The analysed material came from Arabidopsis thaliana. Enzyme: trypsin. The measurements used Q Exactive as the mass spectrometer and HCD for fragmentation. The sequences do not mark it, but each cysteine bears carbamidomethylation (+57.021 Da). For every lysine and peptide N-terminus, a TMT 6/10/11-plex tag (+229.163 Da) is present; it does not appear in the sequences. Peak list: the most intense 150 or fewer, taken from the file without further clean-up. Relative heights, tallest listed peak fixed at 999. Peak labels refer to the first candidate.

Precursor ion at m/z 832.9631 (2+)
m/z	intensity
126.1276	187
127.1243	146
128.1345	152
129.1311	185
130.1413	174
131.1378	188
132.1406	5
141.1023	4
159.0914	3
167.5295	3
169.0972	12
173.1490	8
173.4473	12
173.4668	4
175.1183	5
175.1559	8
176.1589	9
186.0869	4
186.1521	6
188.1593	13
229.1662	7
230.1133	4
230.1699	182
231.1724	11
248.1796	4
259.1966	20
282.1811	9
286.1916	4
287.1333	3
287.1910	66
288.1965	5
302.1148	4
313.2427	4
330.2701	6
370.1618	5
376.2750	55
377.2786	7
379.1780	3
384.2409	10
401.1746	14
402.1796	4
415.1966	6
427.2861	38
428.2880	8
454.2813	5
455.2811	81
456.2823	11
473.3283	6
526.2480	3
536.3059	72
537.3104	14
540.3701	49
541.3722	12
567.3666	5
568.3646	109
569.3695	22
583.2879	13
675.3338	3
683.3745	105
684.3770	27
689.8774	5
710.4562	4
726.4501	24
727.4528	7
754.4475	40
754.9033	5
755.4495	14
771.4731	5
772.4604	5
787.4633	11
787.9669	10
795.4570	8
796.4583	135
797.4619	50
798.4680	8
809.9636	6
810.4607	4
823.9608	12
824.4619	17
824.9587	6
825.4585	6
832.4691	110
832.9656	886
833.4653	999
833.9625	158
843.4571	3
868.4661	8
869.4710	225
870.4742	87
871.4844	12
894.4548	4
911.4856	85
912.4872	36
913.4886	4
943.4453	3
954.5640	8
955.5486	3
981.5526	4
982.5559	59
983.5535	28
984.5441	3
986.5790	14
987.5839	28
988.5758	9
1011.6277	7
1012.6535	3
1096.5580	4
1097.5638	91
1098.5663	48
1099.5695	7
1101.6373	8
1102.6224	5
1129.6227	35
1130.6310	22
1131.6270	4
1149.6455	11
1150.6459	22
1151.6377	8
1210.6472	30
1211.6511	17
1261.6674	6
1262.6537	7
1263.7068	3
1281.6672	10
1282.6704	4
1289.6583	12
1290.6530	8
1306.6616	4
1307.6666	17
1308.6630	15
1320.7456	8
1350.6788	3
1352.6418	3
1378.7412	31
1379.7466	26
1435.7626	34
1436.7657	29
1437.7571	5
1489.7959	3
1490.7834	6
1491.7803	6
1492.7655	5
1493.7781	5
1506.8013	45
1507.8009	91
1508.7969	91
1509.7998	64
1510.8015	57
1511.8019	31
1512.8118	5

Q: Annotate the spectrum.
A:
mz,ion
376.28,y1
536.31,y2
683.37,y3
796.46,y4
911.49,y5
1097.56,y6
1210.65,y7
1378.74,y9
689.88,y9(2+)
287.19,b1
384.24,b2
455.28,b3
568.36,b4
754.45,b5
869.47,b6
982.56,b7
1129.62,b8
1289.66,b9
894.45,y5-NH3
259.20,a1
427.29,a3
540.37,a4
726.45,a5
954.56,a7
1261.67,a9
823.96,p-H2O(2+)
832.97,p(2+)
141.10,int. PA-CO
169.10,int. PA
282.18,int. PAL
302.11,int. WD
415.20,int. LWD
583.29,int. PALWD
159.09,imm(W)
230.17,tag ion
126.13,reporter ion
127.12,reporter ion
128.13,reporter ion
129.13,reporter ion
130.14,reporter ion
131.14,reporter ion
132.14,reporter ion isotope
231.17,tag ion isotope
288.20,b1 isotope
377.28,y1 isotope
428.29,a3 isotope
456.28,b3 isotope
537.31,y2 isotope
541.37,a4 isotope
569.37,b4 isotope
684.38,y3 isotope
727.45,a5 isotope
755.45,b5 isotope
797.46,y4 isotope
798.47,y4 2nd isotope
824.46,p-H2O(2+) isotope
824.96,p-H2O(2+) 2nd isotope
825.46,p-H2O(2+) 3rd isotope
833.47,p(2+) isotope
833.96,p(2+) 2nd isotope
870.47,b6 isotope
871.48,b6 2nd isotope
912.49,y5 isotope
913.49,y5 2nd isotope
983.55,b7 isotope
1098.57,y6 isotope
1099.57,y6 2nd isotope
1130.63,b8 isotope
1131.63,b8 2nd isotope
1211.65,y7 isotope
1290.65,b9 isotope
1379.75,y9 isotope

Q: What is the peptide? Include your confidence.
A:
  GPALWDIFCK - 0.99